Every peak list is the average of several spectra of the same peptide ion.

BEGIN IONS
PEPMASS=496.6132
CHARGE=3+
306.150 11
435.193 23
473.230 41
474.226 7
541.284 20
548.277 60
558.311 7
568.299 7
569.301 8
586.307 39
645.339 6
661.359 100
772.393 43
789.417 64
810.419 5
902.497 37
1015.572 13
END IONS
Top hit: STGQVLLQLLEMR - firm, 99%
Chemical formula: C64H114N18O20S
Matched intensity: 93%
Bond coverage: 7 of 12
Protein match: Small ribosomal subunit protein uS4c (rps4, P02355)
Labelled peaks: {"306.150": "y2", "435.193": "y3", "473.230": "b5", "474.226": "b5 isotope", "548.277": "y4", "558.311": "a6", "568.299": "b6-H2O", "586.307": "b6", "661.359": "y5", "772.393": "y6-NH3", "789.417": "y6", "810.419": "b8-NH3", "902.497": "y7", "1015.572": "y8"}

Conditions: Species of origin: Zea mays. Fragmentation method: CID.